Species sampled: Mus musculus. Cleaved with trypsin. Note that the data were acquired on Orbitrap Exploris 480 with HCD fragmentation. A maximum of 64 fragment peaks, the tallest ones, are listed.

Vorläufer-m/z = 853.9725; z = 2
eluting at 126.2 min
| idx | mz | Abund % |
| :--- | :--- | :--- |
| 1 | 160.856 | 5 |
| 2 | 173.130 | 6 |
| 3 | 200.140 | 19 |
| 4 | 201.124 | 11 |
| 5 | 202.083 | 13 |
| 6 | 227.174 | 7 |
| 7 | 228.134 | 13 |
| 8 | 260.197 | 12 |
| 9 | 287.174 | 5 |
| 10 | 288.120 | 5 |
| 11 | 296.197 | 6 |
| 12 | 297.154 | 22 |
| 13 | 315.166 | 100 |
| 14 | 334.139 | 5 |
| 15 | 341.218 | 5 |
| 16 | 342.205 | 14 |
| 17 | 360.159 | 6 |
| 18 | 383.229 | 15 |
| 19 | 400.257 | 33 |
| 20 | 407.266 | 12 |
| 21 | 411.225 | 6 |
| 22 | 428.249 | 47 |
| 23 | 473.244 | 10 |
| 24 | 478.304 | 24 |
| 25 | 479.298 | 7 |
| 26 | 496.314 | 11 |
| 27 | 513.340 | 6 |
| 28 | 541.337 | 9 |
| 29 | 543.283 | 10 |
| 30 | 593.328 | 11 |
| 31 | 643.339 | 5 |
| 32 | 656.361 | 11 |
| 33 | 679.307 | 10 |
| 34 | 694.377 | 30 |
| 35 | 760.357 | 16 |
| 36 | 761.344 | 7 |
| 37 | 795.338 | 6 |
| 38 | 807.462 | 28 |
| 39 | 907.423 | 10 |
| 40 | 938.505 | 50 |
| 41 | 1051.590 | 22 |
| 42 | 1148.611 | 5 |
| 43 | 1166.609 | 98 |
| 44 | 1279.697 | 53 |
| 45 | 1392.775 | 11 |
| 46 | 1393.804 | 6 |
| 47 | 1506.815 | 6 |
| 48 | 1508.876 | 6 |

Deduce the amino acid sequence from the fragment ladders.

The precursor appears at m/z 853.9725 with charge 2+; its neutral mass is 1705.930 Da.

y ladder from the C-terminus, baseline water + proton = 19.018:
y2 260.197: +241.179 = a gap that may be K + L/I (this step gives no order)
y3 407.266: +147.069 = F
y4 478.304: +71.038 = A
y5 593.328: +115.024 = D
y6 694.377: +101.049 = T
y7 807.462: +113.085 = L/I
y8 938.505: +131.043 = M
y9 1051.590: +113.085 = L/I
y10 1166.609: +115.019 = D
y11 1279.697: +113.088 = L/I
y12 1392.775: +113.078 = L/I
y13 1506.815: +114.040 = N
The gap from the last y ion to the whole peptide (MH+) is 200.12, which corresponds to a gap that may be L/I + S, or T + V (this step gives no order)

Stepping through the b ions from the N-terminus, beginning from a proton (1.007):
b2 201.124: +200.117 = a gap that may be L/I + S, or T + V (this step gives no order)
b3 315.166: +114.042 = N
b4 428.249: +113.083 = L/I
b5 541.337: +113.088 = L/I
b6 656.361: +115.024 = D

From these steps alone: [200.117 Da]NLLDLMLTDAF[241.179 Da]. Read L as L or I.

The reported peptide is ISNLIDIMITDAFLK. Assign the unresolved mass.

Gap 200.117 -> IS (200.116)
Gap 241.179 -> LK (241.179)
Peptide mass: 1705.932 Da (calculated).

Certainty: near certain
Peak labels:
b3	315.166
y10	1166.609
y11	1279.697
y8	938.505
b4	428.249
a4	400.257
y6	694.377
y7	807.462
y4	478.304
b3-H2O	297.154
y9	1051.590
NL-CO internal	200.140
LID internal	342.205
SN internal	202.083
NL internal	228.134
y2	260.197
y3	407.266
b2	201.124
y12	1392.775
y5	593.328
b6	656.361
IDIM internal	473.244
b5	541.337
LI internal	227.174
a5	513.340
a2	173.130
DIM internal	360.159
b4-NH3	411.225
y13	1506.815
TDA internal	288.120
DAF internal	334.139
y10-H2O	1148.611
NLI internal	341.218
a3	287.174